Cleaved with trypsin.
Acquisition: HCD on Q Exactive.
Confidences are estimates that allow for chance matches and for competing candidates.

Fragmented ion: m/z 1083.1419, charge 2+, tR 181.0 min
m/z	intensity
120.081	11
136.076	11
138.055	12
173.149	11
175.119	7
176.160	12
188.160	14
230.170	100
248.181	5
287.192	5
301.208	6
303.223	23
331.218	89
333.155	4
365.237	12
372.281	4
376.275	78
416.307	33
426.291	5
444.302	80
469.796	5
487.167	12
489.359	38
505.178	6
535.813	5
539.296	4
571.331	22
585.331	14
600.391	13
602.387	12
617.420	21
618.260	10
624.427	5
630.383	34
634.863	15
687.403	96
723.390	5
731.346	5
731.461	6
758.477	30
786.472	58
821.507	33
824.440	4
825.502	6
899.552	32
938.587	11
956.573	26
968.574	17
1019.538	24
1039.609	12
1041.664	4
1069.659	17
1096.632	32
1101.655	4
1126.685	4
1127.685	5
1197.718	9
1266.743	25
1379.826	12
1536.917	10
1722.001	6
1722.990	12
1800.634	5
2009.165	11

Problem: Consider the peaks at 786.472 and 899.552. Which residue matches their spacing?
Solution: The gap equals 113.080 and corresponds to leucine or isoleucine (L/I), which has a residue mass of 113.084.

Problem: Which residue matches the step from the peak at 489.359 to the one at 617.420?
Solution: gap=128.061; residue=glutamine (Q); residue mass=128.059

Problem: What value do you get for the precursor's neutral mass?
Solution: The neutral mass is 2164.269 Da, from (m/z − 1.00728) × 2.

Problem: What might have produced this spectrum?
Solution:
#1 (+229.16)-TIWGVLGLGAFGFQLK(+229.16), probability 90%

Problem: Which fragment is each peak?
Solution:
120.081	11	Imm-F
136.076	11	none
138.055	12	none
173.149	11	none
175.119	7	none
176.160	12	none
188.160	14	none
230.170	100	whole tag
248.181	5	none
287.192	5	none
301.208	6	none
303.223	23	a1
331.218	89	b1
333.155	4	int. GFQ
365.237	12	none
372.281	4	none
376.275	78	y1
416.307	33	a2
426.291	5	b2-H2O
444.302	80	b2
469.796	5	none
487.167	12	none
489.359	38	y2
505.178	6	none
535.813	5	none
539.296	4	none
571.331	22	none
585.331	14	none
600.391	13	y3-NH3
602.387	12	a3
617.420	21	y3
618.260	10	none
624.427	5	none
630.383	34	b3
634.863	15	none
687.403	96	b4
723.390	5	none
731.346	5	none
731.461	6	none
758.477	30	a5
786.472	58	b5
821.507	33	y5
824.440	4	none
825.502	6	none
899.552	32	b6
938.587	11	none
956.573	26	b7
968.574	17	y6
1019.538	24	none
1039.609	12	y7
1041.664	4	a8
1069.659	17	b8
1096.632	32	y8
1101.655	4	none
1126.685	4	b9
1127.685	5	b9 iso1
1197.718	9	b10
1266.743	25	y10
1379.826	12	y11
1536.917	10	none
1722.001	6	y14
1722.990	12	y14 iso1
1800.634	5	none
2009.165	11	none

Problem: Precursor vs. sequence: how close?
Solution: theoretical_mz=1083.1480; error=-5.6 ppm.